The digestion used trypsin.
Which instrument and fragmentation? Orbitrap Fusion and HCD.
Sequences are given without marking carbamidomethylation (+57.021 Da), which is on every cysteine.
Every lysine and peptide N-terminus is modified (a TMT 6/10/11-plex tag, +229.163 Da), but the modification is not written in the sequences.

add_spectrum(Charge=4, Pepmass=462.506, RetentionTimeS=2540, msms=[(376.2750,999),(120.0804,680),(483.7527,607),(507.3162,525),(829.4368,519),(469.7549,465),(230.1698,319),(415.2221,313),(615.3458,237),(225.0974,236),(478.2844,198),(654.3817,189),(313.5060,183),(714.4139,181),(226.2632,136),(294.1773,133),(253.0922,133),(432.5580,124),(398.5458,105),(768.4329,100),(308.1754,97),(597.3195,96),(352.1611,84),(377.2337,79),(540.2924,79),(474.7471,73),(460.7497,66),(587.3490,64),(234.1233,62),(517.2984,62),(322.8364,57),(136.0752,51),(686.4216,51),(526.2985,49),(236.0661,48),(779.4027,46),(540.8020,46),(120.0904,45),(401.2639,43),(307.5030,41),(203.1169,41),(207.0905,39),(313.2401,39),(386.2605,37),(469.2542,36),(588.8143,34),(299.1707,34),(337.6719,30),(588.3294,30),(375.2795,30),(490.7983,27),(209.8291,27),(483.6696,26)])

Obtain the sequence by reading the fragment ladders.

Precursor (4+) at m/z 462.506: neutral mass 1845.995 Da.

The y-ion series, read from the C-terminus, with a start of 19.018 (water plus a proton):
y1 376.2750: +357.2572 = K(+229.16)
y2 507.3162: +131.0412 = M
y3 654.3817: +147.0655 = F
y4 768.4329: +114.0512 = N
What remains between the final y ion and the whole peptide (MH+)? 1078.57 = a gap, left open

From a start of one proton (1.007), the b ions read from the N-terminal end:
b1 377.2337: +376.2264 = F with the terminal +229.16
b2 478.2844: +101.0507 = T
b3 615.3458: +137.0614 = H
b4 714.4139: +99.0681 = V
b5 829.4368: +115.0229 = D

Across the two ladders, b 829.4368 to the complement of y 768.4329: 250.14 = a gap that could be H + L/I

Sequence with mass gaps: FTHVD(250.14 Da)NFMK.

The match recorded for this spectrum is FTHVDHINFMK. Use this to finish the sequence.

- HI: calculated 250.143, observed 250.14
The whole peptide comes to 1845.997 Da, against 1845.995 measured.

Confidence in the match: 99%
Matched peaks: 120.0804 [imm F] | 225.0974 [internal-DH-CO] | 230.1698 [cleaved tag] | 253.0922 [internal-DH] | 299.1707 [b_3-H2O++] | 308.1754 [b_3++] | 322.8364 [b_6+++] | 352.1611 [internal-HVD] | 376.2750 [y_1] | 377.2337 [b_1] | 398.5458 [b_8+++] | 415.2221 [b_5++] | 474.7471 [b_6-H2O++] | 478.2844 [b_2] | 483.7527 [b_6++] | 507.3162 [y_2] | 540.2924 [b_7++] | 587.3490 [a_3] | 597.3195 [b_8++] | 615.3458 [b_3] | 654.3817 [y_3] | 686.4216 [a_4] | 714.4139 [b_4] | 768.4329 [y_4] | 829.4368 [b_5]